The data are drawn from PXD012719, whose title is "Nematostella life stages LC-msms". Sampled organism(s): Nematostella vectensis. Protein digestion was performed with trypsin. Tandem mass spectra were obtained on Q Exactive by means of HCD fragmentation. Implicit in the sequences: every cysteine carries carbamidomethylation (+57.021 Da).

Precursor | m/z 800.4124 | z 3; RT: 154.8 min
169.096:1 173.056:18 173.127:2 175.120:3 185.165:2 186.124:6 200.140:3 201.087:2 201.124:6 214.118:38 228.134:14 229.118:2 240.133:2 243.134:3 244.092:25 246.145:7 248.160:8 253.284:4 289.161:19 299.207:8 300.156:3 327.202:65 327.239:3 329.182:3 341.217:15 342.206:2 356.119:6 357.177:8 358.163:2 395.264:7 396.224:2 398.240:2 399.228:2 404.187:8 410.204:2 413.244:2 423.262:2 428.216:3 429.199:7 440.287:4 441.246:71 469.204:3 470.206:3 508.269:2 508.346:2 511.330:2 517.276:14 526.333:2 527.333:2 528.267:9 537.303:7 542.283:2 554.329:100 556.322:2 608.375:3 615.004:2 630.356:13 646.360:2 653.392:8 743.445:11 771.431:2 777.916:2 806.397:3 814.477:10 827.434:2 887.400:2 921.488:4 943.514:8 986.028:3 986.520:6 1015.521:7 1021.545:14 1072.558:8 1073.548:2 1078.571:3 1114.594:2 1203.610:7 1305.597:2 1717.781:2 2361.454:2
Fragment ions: 175.120: y1; 289.161: y2; 300.156: b3; 399.228: y7-NH3++; 404.187: y3; 429.199: b4; 517.276: y4; 528.267: b5; 630.356: y5; 743.445: y6; 777.916: y14-H2O++; 806.397: y15-H2O++; 814.477: y7; 943.514: y8; 986.028: y18++; 1072.558: y9; 1203.610: y10
Candidate: ADLEVIEGLGAQMEEALILDNR, 99%
Modifications: none
Elemental formula: C102H171N27O37S
Monoisotopic mass: 2398.2050 Da
Mass error: +4.3 ppm
Matched intensity: 19%
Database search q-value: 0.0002
Organism: Nematostella vectensis
Neutral mass: 2398.215 Da